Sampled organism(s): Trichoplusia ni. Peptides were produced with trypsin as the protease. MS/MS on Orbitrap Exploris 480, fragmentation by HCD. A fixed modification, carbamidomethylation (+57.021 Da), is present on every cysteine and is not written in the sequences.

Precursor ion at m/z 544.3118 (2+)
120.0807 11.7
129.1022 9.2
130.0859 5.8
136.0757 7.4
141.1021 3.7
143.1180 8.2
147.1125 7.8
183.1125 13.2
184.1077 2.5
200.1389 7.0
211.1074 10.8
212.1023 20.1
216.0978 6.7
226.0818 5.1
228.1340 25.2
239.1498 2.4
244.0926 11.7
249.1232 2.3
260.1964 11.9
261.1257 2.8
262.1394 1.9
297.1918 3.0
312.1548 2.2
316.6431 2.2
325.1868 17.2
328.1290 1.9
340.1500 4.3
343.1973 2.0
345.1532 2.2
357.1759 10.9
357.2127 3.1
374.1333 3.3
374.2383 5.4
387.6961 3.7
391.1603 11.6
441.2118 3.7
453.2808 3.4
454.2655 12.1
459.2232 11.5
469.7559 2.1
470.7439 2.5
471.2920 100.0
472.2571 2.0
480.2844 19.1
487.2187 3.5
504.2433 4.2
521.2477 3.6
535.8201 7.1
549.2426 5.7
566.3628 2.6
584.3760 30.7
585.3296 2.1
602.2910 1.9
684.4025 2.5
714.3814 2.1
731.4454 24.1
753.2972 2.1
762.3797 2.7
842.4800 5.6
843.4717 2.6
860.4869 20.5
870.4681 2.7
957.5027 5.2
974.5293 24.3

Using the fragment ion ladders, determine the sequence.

The precursor appears at m/z 544.3118 with charge 2+; its neutral mass is 1086.609 Da.

Series: y; read from: C-terminus; start: water plus a proton (19.018):
y1 147.1125: +128.0947 = K
y2 260.1964: +113.0839 = L/I
y3 374.2383: +114.0419 = N
y4 471.2920: +97.0537 = P
y5 584.3760: +113.0840 = L/I
y6 731.4454: +147.0694 = F
y7 860.4869: +129.0415 = E
y8 974.5293: +114.0424 = N
Last y -> MH+ (whole peptide): 113.09 = L/I

We read the b series from the N-terminus, starting from a proton (1.007):
b2 228.1340: +227.1267 = perhaps A + R, or L/I + N, or Q + V (order unknown)
b3 357.1759: +129.0419 = E
b4 504.2433: +147.0674 = F
b6 714.3814: +210.1381 = perhaps L/I + P (order unknown)
MH+ less water exceeds the last b ion by 355.22, corresponding to residues not identified by this step

The peptide matched here is INEFLPNLK; its mass is calculated as 1086.607 Da. The mass differences alone cannot distinguish L from I.

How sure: 99%
Fragment ions: 471.2920 [y4] | 584.3760 [y5] | 228.1340 [b2] | 974.5293 [y8] | 731.4454 [y6] | 860.4869 [y7] | 212.1023 [int. PN] | 325.1868 [int. LPN] | 454.2655 [y4-NH3] | 260.1964 [y2] | 244.0926 [int. NE] | 120.0807 [imm. F] | 391.1603 [int. NEF] | 357.1759 [b3] | 211.1074 [b2-NH3] | 129.1022 [y1-H2O] | 147.1125 [y1] | 200.1389 [a2] | 216.0978 [int. NE-CO] | 130.0859 [y1-NH3] | 842.4800 [y7-H2O] | 374.2383 [y3] | 957.5027 [y8-NH3] | 226.0818 [int. NE-H2O] | 340.1500 [b3-NH3] | 504.2433 [b4] | 487.2187 [b4-NH3] | 453.2808 [y4-H2O] | 357.2127 [y3-NH3] | 184.1077 [int. PN-CO] | 714.3814 [b6] | 472.2571 [int. FLPN]